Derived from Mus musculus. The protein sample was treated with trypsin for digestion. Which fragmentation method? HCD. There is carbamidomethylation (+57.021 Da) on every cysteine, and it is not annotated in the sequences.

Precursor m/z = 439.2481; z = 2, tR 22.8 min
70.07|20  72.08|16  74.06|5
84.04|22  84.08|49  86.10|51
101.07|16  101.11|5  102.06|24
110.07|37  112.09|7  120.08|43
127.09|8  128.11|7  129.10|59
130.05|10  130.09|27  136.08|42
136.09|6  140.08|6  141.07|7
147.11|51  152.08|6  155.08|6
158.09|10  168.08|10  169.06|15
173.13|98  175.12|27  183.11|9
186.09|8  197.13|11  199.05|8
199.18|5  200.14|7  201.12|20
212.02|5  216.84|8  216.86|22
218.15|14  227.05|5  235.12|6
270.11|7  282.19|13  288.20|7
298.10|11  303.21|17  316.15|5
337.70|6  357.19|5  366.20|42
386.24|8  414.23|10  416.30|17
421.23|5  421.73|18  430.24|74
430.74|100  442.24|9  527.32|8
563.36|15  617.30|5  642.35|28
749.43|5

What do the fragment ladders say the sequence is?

Precursor at m/z 439.2481 and 2+, hence neutral mass 876.482 Da.

For the y series, read from the C-terminus and start from water plus a proton (19.018):
y1 147.11: +128.09 = K
y2 303.21: +156.10 = R
y3 416.30: +113.09 = L/I
y4 563.36: +147.06 = F
y? 749.43: +186.07 = a gap, perhaps W, or A + D, or E + G
Step from the final y ion to the whole peptide (MH+): 128.06 = Q

So far the sequence reads Q(186.07 Da)FLRK, with masses in place of the unread parts. L = Leu or Ile.

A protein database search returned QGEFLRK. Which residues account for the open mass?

The gap of 186.07 is GE, calculated 186.064.
Calculated mass 876.482 Da; observed 876.482 Da.

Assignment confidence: 99%
Ions assigned: {"E-H2O immonium": 84.04, "K-NH3 immonium": 84.08, "L/I immonium": 86.10, "a1+": 101.07, "K immonium": 101.11, "E immonium": 102.06, "R-NH3 immonium": 112.09, "F immonium": 120.08, "y1-H2O+": 129.10, "y1-NH3+": 130.09, "y1+": 147.11, "a2+": 158.09, "b2-H2O+": 168.08, "b2-NH3+": 169.06, "b2+": 186.09, "y4++": 282.19, "b3-NH3+": 298.10, "y2+": 303.21, "y5-H2O++": 337.70, "b6-H2O++": 357.19, "b6++": 366.20, "y3+": 416.30, "p-H2O++": 430.24, "p-NH3++": 430.74, "y4+": 563.36, "y6+": 749.43}